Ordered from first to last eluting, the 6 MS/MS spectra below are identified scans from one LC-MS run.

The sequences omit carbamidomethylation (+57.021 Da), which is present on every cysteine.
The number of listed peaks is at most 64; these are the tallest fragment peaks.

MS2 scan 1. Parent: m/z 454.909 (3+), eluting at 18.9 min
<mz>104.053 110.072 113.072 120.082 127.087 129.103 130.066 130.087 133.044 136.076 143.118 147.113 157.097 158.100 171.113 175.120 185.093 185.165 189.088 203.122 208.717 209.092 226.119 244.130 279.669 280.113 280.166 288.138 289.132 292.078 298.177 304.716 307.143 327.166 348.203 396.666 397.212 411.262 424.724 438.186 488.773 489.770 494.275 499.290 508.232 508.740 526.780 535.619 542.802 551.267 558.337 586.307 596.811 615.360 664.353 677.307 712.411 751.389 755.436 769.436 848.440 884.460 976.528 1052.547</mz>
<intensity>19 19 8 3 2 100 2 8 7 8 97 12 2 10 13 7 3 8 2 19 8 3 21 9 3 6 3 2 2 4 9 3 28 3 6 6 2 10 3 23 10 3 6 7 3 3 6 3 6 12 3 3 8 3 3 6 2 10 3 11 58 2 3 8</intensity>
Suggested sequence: AVTDKPSLLMCK
Confidence in the match: 99%
Share of listed intensity explained: 66% | Observed mass: 1361.705 Da | Order not shown by the fragments: A1-V2, T3-D4
What each peak is:
y1 +K	147.113
y2 +C	307.143
y3 +M	438.186
y4 +L	551.267
y5 +L	664.353
y6 +S	751.389
y7 +P	848.440
y7++	424.724
y8 +K	976.528
y8++	488.773
y10++ +TD	596.811
b2 +AV	171.113
y1-H2O	129.103
y1-NH3	130.087
y2-H2O	289.132
a2	143.118
int. PS-CO	157.097
int. PS	185.093
int. DK	244.130
int. PSL-H2O	280.166
int. MC	292.078
int. PSL	298.177
int. PSLL	411.262
immonium M	104.053
immonium C(cam)	133.044

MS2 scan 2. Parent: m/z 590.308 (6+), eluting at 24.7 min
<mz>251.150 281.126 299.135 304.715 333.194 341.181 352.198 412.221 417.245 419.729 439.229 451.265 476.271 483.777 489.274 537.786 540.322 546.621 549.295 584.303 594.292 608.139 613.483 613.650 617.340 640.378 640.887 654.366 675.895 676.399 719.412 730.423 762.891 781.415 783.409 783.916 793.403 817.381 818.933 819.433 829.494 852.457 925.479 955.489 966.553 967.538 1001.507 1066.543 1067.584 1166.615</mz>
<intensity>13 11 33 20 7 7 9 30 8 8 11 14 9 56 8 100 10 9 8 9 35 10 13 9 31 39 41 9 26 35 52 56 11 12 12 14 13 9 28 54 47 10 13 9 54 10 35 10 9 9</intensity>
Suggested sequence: NTTIPTKHSQVFSTAEDNQSAVTIHVLQGERK
Confidence in the match: 90%
Share of listed intensity explained: 48% | Observed mass: 3535.804 Da | Order not shown by the fragments: N1-Q19, V22-T23, G29-K32
What each peak is:
y4	489.274
y5 +Q	617.340
y6 +L	730.423
y7 +V	829.494
y8 +H	966.553
y8++	483.777
y9++ +I	540.322
y11++ +VT	640.378
y12++ +A	675.895
y13++ +S	719.412
b3-H2O	299.135
b4-H2O	412.221
b14-H2O++	762.891
int. IH	251.150
int. TIH	352.198
int. VTIH	451.265
y12++ isotope	676.399

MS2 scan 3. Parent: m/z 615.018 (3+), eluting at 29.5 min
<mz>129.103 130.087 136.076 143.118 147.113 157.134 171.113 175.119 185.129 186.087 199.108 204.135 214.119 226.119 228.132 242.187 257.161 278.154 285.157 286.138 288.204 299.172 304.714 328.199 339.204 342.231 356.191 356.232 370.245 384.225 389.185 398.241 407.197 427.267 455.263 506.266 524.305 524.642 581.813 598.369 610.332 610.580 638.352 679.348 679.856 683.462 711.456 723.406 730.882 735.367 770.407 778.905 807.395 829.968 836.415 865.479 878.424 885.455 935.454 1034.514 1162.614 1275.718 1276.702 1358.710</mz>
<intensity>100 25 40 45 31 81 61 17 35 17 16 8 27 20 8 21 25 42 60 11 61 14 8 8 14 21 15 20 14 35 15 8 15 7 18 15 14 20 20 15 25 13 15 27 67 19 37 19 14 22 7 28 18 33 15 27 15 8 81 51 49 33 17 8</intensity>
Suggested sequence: LAGGVAVIKVGAATEVEMK
Confidence in the match: 99%
Share of listed intensity explained: 50% | Observed mass: 1842.032 Da | Order not shown by the fragments: A6-V7, A13-E15
What each peak is:
y1 +K	147.113
y2 +M	278.154
y3 +E	407.197
y4 +V	506.266
y7 +ATE	807.395
y8 +A	878.424
y9 +G	935.454
y10 +V	1034.514
y11 +K	1162.614
y11++	581.813
y12++ +I	638.352
y14++ +AV	723.406
y17++ +GGV	829.968
y18++ +A	865.479
b2 +LA	185.129
b4 +GG	299.172
b5 +V	398.241
y1-H2O	129.103
y1-NH3	130.087
y3-H2O	389.185
a2	157.134
a5	370.245
int. AGG	186.087
int. GGV	214.119
int. AGGV	285.157
int. KVGA	356.232

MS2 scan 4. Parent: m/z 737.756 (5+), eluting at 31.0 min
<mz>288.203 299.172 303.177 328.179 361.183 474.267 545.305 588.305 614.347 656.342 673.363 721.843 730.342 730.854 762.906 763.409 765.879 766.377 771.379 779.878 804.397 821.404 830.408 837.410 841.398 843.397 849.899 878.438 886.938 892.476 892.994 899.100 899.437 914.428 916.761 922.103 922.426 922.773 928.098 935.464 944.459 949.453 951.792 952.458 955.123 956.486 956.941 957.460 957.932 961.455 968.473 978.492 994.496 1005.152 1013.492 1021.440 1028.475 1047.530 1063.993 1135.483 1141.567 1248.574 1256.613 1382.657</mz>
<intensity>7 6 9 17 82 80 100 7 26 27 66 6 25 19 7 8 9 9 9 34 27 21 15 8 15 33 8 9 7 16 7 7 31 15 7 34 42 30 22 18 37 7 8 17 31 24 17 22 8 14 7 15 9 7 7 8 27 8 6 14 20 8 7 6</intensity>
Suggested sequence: EIDGRKQEPYENVTLDVEEQHQGSVMQALGER
Confidence in the match: 99%
Share of listed intensity explained: 59% | Observed mass: 3683.744 Da | Order not shown by the fragments: E1-E8, P9-N12, E18-H21, G30-R32
What each peak is:
y3 +GER	361.183
y4 +L	474.267
y5 +A	545.305
y6 +Q	673.363
y7 +M	804.397
y10 +GSV	1047.530
y11++ +Q	588.305
y15++	849.899
y16++ +V	899.437
y17++ +D	956.941
y18++ +L	1013.492
y19++ +T	1063.993
b8	956.486
b12++	730.342
b13++ +V	779.878
b14++ +T	830.408
b15++ +L	886.938
b16++ +D	944.459
b21+++	837.410
b23+++ +QG	899.100
b24+++ +S	928.098
y6-NH3	656.342
y6-H2O++	328.179
y15-NH3++	841.398
b12-NH3++	721.843
b13-NH3++	771.379
b14-H2O++	821.404
b15-NH3++	878.438
b16-H2O++	935.464
b24-H2O++	1382.657

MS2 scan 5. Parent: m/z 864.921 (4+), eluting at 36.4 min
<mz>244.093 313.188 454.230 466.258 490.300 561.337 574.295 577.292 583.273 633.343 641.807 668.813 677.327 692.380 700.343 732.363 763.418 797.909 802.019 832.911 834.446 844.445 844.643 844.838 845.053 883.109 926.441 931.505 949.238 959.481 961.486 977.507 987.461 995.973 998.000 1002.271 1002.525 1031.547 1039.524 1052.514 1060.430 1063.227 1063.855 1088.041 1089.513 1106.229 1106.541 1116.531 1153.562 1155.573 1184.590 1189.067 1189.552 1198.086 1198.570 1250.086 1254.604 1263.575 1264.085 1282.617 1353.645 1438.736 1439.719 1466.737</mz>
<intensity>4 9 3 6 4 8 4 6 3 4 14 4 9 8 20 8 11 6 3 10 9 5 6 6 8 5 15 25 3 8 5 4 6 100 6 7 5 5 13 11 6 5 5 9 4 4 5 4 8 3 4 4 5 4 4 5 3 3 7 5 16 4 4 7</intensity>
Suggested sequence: LDRWEPELNEAIPNDERDTTMPAAMATTLR
Confidence in the match: 90%
Share of listed intensity explained: 68% | Observed mass: 3455.655 Da | Order not shown by the fragments: L1-E5, P6-E7, P13-D15, E16-M21, T27-R30
What each peak is:
y4	490.300
y5 +A	561.337
y6 +M	692.380
y7 +A	763.418
y8 +A	834.446
y9 +P	931.505
y9++	466.258
y15++	832.911
y18++ +PND	995.973
y19++ +I	1052.514
y20++ +A	1088.041
b5	700.343
b7 +PE	926.441
b8 +L	1039.524
b9 +N	1153.562
b9++	577.292
b10 +E	1282.617
b10++	641.807
b11 +A	1353.645
b11++	677.327
b12 +I	1466.737
b21++	1263.575
y18-NH3++	987.461
b11-NH3++	668.813
b20-H2O++	1189.067
b20-NH3++	1189.552
a12	1438.736
int. NE	244.093
int. PELN	454.230
int. PELNE	583.273
b21++ isotope	1264.085

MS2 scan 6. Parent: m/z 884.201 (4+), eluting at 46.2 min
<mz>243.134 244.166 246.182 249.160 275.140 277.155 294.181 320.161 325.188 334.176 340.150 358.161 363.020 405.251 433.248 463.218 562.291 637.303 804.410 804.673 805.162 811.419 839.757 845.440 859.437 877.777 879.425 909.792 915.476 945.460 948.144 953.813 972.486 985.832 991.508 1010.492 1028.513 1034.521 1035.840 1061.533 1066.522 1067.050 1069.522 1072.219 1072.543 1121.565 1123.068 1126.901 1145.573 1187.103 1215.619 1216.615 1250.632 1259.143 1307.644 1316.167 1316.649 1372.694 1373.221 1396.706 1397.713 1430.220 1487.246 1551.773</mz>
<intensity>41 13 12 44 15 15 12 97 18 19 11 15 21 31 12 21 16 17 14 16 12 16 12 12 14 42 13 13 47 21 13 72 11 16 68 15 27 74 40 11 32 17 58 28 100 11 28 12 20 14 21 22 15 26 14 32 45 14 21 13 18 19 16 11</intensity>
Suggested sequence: VGYIELDLNSGKILESFRPEERFPMMSTFK
Confidence in the match: 99%
Share of listed intensity explained: 58% | Observed mass: 3532.775 Da | Order not shown by the fragments: G2-Y3, L14-E15, S16-E20, E21-T28, F29-K30
What each peak is:
y2 +FK	294.181
y10++	637.303
y15++	945.460
y17++ +LE	1066.522
y18++ +I	1123.068
y19++ +K	1187.103
y20++ +G	1215.619
y21++ +S	1259.143
y21+++	839.757
y22++ +N	1316.167
y22+++	877.777
y23++ +L	1372.694
y23+++	915.476
y24++ +D	1430.220
y24+++	953.813
y25+++ +L	991.508
y26+++ +E	1034.521
y27+++ +I	1072.219
y27++++	804.410
y29+++ +GY	1145.573
y29++++	859.437
b3 +VGY	320.161
b4 +I	433.248
b5 +E	562.291
y2-NH3	277.155
y21-NH3++	1250.632
y22-NH3++	1307.644
a4	405.251
int. IE	243.134
int. GYI	334.176
int. ELD-H2O	340.150
int. ELD	358.161
int. GYIE	463.218

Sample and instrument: Digest: trypsin. Which instrument and fragmentation? Q Exactive and HCD.